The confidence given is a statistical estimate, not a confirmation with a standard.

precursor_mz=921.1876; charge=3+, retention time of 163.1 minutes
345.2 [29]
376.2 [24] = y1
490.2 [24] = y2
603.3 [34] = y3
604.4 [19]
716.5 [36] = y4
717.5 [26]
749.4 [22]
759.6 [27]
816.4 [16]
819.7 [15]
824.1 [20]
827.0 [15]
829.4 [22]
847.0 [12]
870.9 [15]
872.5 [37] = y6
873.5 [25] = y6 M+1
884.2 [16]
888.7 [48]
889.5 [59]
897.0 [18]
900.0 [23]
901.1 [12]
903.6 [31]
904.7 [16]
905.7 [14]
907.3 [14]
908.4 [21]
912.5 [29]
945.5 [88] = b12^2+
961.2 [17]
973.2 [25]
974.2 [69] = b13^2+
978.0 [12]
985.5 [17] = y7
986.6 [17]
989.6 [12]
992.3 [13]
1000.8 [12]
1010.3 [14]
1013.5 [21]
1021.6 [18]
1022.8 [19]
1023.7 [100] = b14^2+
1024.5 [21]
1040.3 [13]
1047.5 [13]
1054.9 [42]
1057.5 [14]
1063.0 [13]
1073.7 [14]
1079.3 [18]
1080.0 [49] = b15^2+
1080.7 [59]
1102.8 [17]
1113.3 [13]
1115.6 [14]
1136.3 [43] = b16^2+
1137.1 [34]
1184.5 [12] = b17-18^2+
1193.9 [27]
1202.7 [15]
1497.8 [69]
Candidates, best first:
1. (tmt)-K(tmt)GDEVQ(deam)C(cam)EIEELGVIINK(tmt) (confidence 0.15)
2. (tmt)-K(tmt)GDEVQC(cam)EIEELGVIINK(tmt) at M+1 (confidence 0.15)

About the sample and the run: The sample was obtained from Homo sapiens. Protease for the digest: trypsin. Note that the data were acquired on Orbitrap Fusion with CID fragmentation. Fragment tolerance: 0.5 m/z.